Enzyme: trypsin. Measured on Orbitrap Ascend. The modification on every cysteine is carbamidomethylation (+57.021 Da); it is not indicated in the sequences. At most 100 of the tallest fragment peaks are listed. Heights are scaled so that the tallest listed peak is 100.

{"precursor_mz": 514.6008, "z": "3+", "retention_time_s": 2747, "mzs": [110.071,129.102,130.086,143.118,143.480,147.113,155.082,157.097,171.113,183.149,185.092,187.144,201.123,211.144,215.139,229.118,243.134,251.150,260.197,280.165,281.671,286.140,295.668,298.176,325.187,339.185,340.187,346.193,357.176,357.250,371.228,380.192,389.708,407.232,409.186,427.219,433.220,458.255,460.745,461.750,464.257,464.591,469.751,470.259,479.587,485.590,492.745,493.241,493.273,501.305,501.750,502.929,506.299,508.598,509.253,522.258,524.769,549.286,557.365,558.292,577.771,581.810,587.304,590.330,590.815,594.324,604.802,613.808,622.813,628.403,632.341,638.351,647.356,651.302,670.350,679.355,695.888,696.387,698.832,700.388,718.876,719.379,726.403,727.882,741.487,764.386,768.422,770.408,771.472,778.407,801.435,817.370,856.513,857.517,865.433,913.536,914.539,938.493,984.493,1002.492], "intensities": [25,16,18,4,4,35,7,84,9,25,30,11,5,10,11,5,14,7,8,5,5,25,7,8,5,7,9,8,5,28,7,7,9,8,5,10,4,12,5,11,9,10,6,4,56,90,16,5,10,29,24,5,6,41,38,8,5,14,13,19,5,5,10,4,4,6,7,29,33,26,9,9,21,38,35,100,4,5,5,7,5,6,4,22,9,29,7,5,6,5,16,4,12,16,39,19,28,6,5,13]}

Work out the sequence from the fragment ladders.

Charge 3+ and m/z 514.6008 put the neutral mass of the precursor at 1540.781 Da.

Reading from the C-terminal end, the y series starts at water plus a proton (19.018):
y1 147.113: +128.095 = K
y2 260.197: +113.084 = L/I
y3 407.232: +147.035 = M(+15.99)
y4 522.258: +115.026 = D
y5 651.302: +129.044 = E
y6 764.386: +113.084 = L/I
y7 865.433: +101.047 = T
y8 1002.492: +137.059 = H
Last y ion to MH+: 539.30 = a gap, left open

b series from the N-terminal end, starting value H+ (1.007):
b2 185.092: +184.085 = possibly P + S
b3 298.176: +113.084 = L/I
b4 427.219: +129.043 = E
b(n) 778.407: +351.188 = a gap, left open

From b 427.219, y 1002.492 and the neutral mass: 113.08 = L/I

From these steps alone: [184.085]LELHTLEDM(+15.99)LK. Any L could be I.

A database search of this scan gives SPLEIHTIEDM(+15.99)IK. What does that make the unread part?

Gap 184.085 -> SP (184.085)
Total: 1540.781 Da calculated, 1540.781 Da from the precursor.

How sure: secure
Explained peaks:
  679.355 y11++
  485.590 y12+++
  157.097 a2
  508.598 precursor-H2O+++
  865.433 y7
  651.302 y5
  670.350 y11-H2O++
  147.113 y1
  622.813 y10++
  185.092 b2
  613.808 y10-H2O++
  764.386 y6
  110.071 immonium H
  183.149 PL-CO internal
  501.750 y8++
  727.882 y12++
  647.356 y11-CH4SO++
  558.292 y9++
  130.086 y1-NH3
  492.745 y8-H2O++
  801.435 y7-CH4SO
  129.102 y1-H2O
  549.286 y9-H2O++
  243.134 LE internal
  1002.492 y8
  215.139 TI internal
  187.144 TI-CO internal
  211.144 PL internal
  587.304 y5-CH4SO
  427.219 b4
  389.708 b7++
  340.187 PLE internal
  260.197 y2
  522.258 y4
  298.176 b3
  407.232 y3
  700.388 y6-CH4SO
  251.150 IH internal
  339.185 b6++
  380.192 EIH internal
  469.751 y8-CH4SO++
  719.379 y12-H2O++ isotope
  938.493 y8-CH4SO
  718.876 y12-H2O++
  280.165 b3-H2O
  778.407 b7
  493.241 y8-NH3++
  590.815 y10-CH4SO++
  433.220 y7++
  590.330 PLEIH internal